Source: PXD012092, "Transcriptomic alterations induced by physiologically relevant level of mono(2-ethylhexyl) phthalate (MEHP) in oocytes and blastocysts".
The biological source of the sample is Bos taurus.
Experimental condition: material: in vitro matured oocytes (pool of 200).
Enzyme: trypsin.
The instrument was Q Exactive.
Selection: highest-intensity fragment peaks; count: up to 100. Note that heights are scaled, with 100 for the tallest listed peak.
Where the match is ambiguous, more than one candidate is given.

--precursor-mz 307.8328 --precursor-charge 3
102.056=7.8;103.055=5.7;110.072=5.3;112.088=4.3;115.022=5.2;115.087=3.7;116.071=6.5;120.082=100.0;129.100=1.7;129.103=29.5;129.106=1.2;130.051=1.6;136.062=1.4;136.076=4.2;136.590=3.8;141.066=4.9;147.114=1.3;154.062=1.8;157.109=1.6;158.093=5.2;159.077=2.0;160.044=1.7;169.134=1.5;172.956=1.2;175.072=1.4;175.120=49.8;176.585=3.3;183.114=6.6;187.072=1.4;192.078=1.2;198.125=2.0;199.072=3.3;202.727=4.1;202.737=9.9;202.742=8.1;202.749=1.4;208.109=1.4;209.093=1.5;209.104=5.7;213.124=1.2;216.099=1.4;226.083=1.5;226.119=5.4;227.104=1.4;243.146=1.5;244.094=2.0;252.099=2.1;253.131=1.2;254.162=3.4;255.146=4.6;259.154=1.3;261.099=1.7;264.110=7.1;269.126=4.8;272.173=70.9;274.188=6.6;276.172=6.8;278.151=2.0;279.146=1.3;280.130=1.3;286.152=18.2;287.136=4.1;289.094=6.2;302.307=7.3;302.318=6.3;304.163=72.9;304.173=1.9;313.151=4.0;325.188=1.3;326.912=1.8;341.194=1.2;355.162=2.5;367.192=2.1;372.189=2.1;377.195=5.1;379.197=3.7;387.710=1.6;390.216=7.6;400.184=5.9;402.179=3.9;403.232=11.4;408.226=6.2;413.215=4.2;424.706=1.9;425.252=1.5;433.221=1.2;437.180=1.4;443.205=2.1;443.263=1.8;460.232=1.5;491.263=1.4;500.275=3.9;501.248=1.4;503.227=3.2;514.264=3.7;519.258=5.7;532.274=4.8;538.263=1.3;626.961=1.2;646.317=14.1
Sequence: FKNEVER (confidence 0.99)
Chemical formula: C40H64N12O13; Precursor mass error: +5.4 ppm; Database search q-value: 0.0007; Order taken from the database: none
Explained peaks:
175.120  y1
304.163  y2
403.232  y3
532.274  y4
646.317  y5
387.710  y6^2
276.172  b2
390.216  b3
519.258  b4
157.109  y1-H2O
158.093  y1-NH3
286.152  y2-H2O
287.136  y2-NH3
514.264  y4-H2O
379.197  y6-NH3^2
501.248  b4-H2O
491.263  a4
216.099  internal NE-CO
226.083  internal NE-H2O
243.146  internal KN
244.094  internal NE
372.189  internal KNE
102.056  imm(E)
112.088  imm(R-NH3)
120.082  imm(F)